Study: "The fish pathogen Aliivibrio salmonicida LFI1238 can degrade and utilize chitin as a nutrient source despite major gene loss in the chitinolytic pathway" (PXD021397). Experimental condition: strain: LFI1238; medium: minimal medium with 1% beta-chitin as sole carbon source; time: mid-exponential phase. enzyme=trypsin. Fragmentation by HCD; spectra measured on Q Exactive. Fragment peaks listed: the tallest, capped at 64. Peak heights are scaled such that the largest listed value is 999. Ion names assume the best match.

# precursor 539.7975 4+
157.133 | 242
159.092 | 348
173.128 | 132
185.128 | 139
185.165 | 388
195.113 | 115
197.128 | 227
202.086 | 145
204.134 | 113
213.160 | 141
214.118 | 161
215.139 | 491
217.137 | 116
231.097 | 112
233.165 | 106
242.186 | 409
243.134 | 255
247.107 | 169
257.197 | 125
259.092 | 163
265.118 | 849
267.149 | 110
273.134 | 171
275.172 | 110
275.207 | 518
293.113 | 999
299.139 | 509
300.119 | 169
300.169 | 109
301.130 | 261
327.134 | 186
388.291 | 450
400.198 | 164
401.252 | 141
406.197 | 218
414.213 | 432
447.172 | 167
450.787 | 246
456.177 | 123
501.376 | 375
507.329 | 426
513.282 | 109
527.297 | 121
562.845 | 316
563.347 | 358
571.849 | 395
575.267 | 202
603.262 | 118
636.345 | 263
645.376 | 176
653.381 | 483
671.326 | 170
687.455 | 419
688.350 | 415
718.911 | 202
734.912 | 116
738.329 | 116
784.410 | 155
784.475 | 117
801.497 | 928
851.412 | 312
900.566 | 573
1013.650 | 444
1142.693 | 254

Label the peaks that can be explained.
y2: 275.21
y3: 388.29
y4: 501.38
y5: 687.46
y6: 801.50
y6^2: 401.25
y7: 900.57
y7^2: 450.79
y8: 1013.65
y8^2: 507.33
y9: 1142.69
y9^2: 571.85
y10^2: 653.38
y11^2: 734.91
b2: 242.19
b6: 688.35
b7: 851.41
y2-H2O: 257.20
y6-NH3: 784.48
y9-H2O^2: 562.85
b6-NH3: 671.33
int LV-CO: 185.17
int LV: 213.16
int VN: 214.12
int EL-CO: 215.14
int TE: 231.10
int EL: 243.13
int EE: 259.09
int EY-CO: 265.12
int NW-CO: 273.13
int EY: 293.11
int YY-CO: 299.14
int WL: 300.17
int NW: 301.13
int YY: 327.13
int VNW: 400.20
int YEL: 406.20
int NWL: 414.21
int STEE: 447.17
int EYY: 456.18
int LVNW: 513.28
int NWLL: 527.30
imm W: 159.09
y9-H2O^2 iso1: 563.35

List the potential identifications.
IKSTEEYYELVNWLLKK - 99%